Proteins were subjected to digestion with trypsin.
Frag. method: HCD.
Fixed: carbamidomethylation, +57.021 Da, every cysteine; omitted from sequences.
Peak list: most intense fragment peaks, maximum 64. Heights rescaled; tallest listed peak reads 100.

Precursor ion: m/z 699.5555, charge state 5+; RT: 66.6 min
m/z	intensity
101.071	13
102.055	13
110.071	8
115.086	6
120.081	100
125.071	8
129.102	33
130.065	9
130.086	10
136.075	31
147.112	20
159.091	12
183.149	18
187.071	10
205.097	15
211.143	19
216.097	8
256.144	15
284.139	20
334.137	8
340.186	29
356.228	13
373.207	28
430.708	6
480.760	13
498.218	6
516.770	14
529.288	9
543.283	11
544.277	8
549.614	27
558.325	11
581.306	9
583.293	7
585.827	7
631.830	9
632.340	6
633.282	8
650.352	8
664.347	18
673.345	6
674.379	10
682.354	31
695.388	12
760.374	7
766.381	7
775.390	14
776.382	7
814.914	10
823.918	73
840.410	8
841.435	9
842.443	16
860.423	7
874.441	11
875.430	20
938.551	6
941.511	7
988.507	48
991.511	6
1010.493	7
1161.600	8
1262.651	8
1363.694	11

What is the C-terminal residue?
It is lysine (K).

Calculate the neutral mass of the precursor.
The calculation (m/z − 1.00728) × 5 returns 3492.741 Da.

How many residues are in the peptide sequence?
The peptide has 32 residues.

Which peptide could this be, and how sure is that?
FGEEGLKGGIPLEFGSQTPWTTGYVFHGKPEK
How sure: confident

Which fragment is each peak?
101.071: imm Q
102.055: imm E
110.071: imm H
120.081: imm F
129.102: y1-18
130.086: y1-17
136.075: imm Y
147.112: y1
159.091: imm W
183.149: IP-28 internal
187.071: GE internal
205.097: b2
211.143: IP internal
216.097: SQ internal
256.144: PW-28 internal
284.139: PW internal
334.137: b3
340.186: PLE internal
356.228: GLKG internal
373.207: y3
543.283: b11^2
544.277: y9-17^2
549.614: y14^3
558.325: y5
581.306: y10^2
583.293: y15^3
631.830: y11^2
633.282: b6
664.347: b13^2
673.345: y12-18^2
682.354: y12^2
695.388: y6
766.381: b15^2
775.390: y13^2
814.914: y14-18^2
823.918: y14^2
842.443: y7
874.441: y15^2
875.430: b9
941.511: y8
988.507: b10
1010.493: y18^2
1161.600: y10
1262.651: y11
1363.694: y12

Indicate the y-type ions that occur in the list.
y1, y3, y5, y6, y7, y8, y10, y11, y12, y13, y14, y15 and y18.

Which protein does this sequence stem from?
DnaJ homolog subfamily B member 13 (DNAJB13, P59910), residues 67 to 98.